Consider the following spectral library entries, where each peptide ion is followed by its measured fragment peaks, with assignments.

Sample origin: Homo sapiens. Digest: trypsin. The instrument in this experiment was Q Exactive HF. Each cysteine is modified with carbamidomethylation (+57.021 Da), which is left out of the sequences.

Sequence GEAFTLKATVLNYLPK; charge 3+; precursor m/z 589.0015
124.039; 125
129.102; 736 (y1-H2O)
130.065; 49
130.086; 114 (y1-NH3)
136.076; 318 (imm. Y)
141.066; 460
147.113; 271 (y1)
157.133; 102
159.077; 640 (a2)
159.091; 100
169.134; 82
173.128; 91
175.119; 130
183.149; 337
185.165; 40
186.123; 40
187.071; 792 (b2)
187.144; 92
191.118; 129
197.129; 88
199.108; 44
201.123; 107
211.144; 161
213.087; 88
215.139; 97
219.112; 102
226.119; 78
226.156; 162 (y2-H2O)
227.102; 44
228.134; 119
231.113; 86
234.145; 42
242.186; 47
244.137; 41
244.165; 999 (y2)
249.123; 153
250.119; 41
258.108; 203 (b3)
260.197; 118
262.152; 48
272.171; 39
277.117; 46
278.113; 43
283.140; 84
302.151; 67 (int. AFT-H2O)
314.132; 68
315.183; 46
320.159; 162 (int. AFT)
325.186; 114
357.249; 88 (y3)
368.229; 41
377.183; 75
391.198; 174 (int. LNY)
404.248; 87
420.228; 40
425.215; 181
426.230; 38
486.302; 96
520.311; 84 (y4)
526.245; 84
538.300; 222
551.284; 111
551.772; 166
574.345; 44
575.323; 92
580.299; 42
580.810; 38
629.363; 384
630.356; 192
634.353; 272 (y5)
637.368; 49
639.328; 157
658.321; 89
658.822; 145
664.371; 40
667.329; 141
740.394; 97
743.432; 129
747.443; 293 (y6)
752.404; 79 (b14-H2O 2+)
754.438; 81 (y13 2+)
758.405; 72
789.963; 113 (y14 2+)
790.468; 152 (y14 2+ M+1)
800.457; 95
818.429; 41 (b8)
827.433; 84
846.506; 97 (y7)
853.468; 174
901.472; 107 (b9-H2O)
903.508; 228
905.486; 39
918.444; 47
919.473; 100
941.539; 49
947.556; 135 (y8)
967.507; 186
1000.556; 40
1018.590; 307 (y9)
1146.685; 123 (y10)
Estimated probability: 0.99

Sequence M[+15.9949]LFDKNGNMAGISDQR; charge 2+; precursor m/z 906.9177
126.054; 52
129.102; 240
136.075; 67
138.055; 293
147.112; 51
168.064; 192
175.119; 116 (y1)
178.037; 49
178.053; 999
180.048; 161
183.707; 41
185.164; 53
186.074; 57
197.128; 60 (b2-CH4SO)
204.086; 235
210.025; 459
212.020; 143
213.159; 62
233.131; 144 (a2)
246.078; 56
261.126; 82 (b2)
262.084; 66
299.135; 49
302.489; 59
303.177; 629 (y2)
310.173; 159
315.111; 48
333.120; 128
357.247; 47
366.137; 76
408.193; 80 (b3)
416.158; 252
434.166; 152
457.250; 63
473.234; 217
475.087; 54
488.207; 45 (y4-NH3)
505.232; 134 (y4)
523.217; 48 (b4)
561.213; 42
569.230; 67
574.281; 157
579.221; 252
597.230; 128
640.366; 63
641.378; 63
645.322; 129
645.811; 41 (y12 2+)
675.333; 179 (y6)
699.395; 143
701.395; 50
742.280; 66
746.368; 151 (y7)
747.361; 53 (b6-H2O)
776.856; 56 (y14 2+)
800.380; 49
801.353; 46
862.384; 58
874.926; 280
877.422; 52 (y8)
888.375; 78
898.407; 80 (p-NH3 2+)
929.441; 70
991.453; 59 (y9)
1044.465; 50
1048.470; 196 (y10)
1128.538; 83
1140.628; 342
1141.625; 621
1144.586; 59
1162.535; 289 (y11)
1163.520; 84
1226.534; 121
1290.622; 68 (y12)
1301.581; 53
1405.628; 81 (y13)
1446.672; 74
Estimated probability: 0.90

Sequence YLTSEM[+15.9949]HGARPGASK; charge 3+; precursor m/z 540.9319
116.071; 60
129.102; 420 (y1-H2O)
130.086; 56 (y1-NH3)
136.076; 999 (imm. Y)
143.081; 63
147.113; 206 (y1)
161.091; 112 (int. TS-CO)
171.076; 32 (int. TS-H2O)
173.128; 109
175.118; 52
189.086; 116 (int. TS)
215.479; 59
234.144; 31 (y2)
249.159; 677 (a2)
260.142; 33
262.150; 112
276.099; 47
277.154; 127 (b2)
301.059; 64
302.493; 55
376.194; 134
415.211; 36
447.209; 136
459.255; 109 (y5)
489.278; 420
499.713; 37
500.223; 38
508.716; 288
523.730; 35
590.798; 36
618.319; 346
622.292; 45 (y12 2+)
640.818; 156 (y13-CH4SO 2+)
663.815; 39 (y13-H2O 2+)
672.821; 260 (y13 2+)
678.351; 35
697.353; 36
729.359; 186 (y14 2+)
743.410; 173 (y8)
746.379; 589
806.405; 54
822.395; 64
829.414; 65
880.476; 122 (y9)
893.414; 233
Estimated probability: 0.99

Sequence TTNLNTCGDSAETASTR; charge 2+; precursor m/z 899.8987
138.055; 214
168.065; 182
175.118; 109 (y1)
200.139; 190 (int. NL-CO)
203.103; 126 (b2)
204.086; 439
216.293; 112
228.134; 158 (int. NL)
299.135; 180 (b3-H2O)
302.489; 111
317.146; 168 (b3)
363.199; 163 (y3)
430.227; 163 (b4)
434.238; 110 (y4)
535.282; 197 (y5)
579.311; 523
735.359; 131 (y7)
822.392; 348 (y8)
994.442; 824 (y10)
1154.470; 999 (y11)
1255.503; 630 (y12)
1256.524; 413
1369.573; 785 (y13)
Estimated probability: 0.99

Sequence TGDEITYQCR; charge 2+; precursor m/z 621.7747
86.097; 28 (imm. L/I)
102.055; 14 (imm. E)
131.082; 49 (a2)
159.076; 133 (b2)
173.056; 37 (int. GD)
175.120; 50 (y1)
197.129; 12 (int. IT-H2O)
202.119; 34
215.139; 38 (int. IT)
217.082; 32 (int. DE-CO)
245.077; 158 (int. DE)
256.094; 61 (b3-H2O)
274.103; 302 (b3)
302.098; 73 (int. GDE)
302.447; 24
318.122; 31 (y2-NH3)
326.170; 15
335.149; 86 (y2)
339.129; 11
340.112; 35
342.166; 14
357.141; 12
358.160; 26 (int. DEI)
367.121; 13
375.151; 80 (a4)
385.135; 83 (b4-H2O)
403.088; 15
403.145; 280 (b4)
415.181; 10 (int. GDEI)
446.184; 11 (y3-NH3)
463.207; 154 (y3)
470.223; 52
471.212; 46
488.234; 69 (a5)
498.216; 12 (b5-H2O)
499.740; 10
516.229; 34 (b5)
626.270; 297 (y4)
683.288; 32
710.296; 28 (y5-NH3)
727.318; 999 (y5)
823.383; 14 (y6-NH3)
840.402; 335 (y6)
951.429; 38 (y7-H2O)
969.443; 130 (y7)
1084.466; 83 (y8)
1141.487; 43 (y9)
Estimated probability: 0.99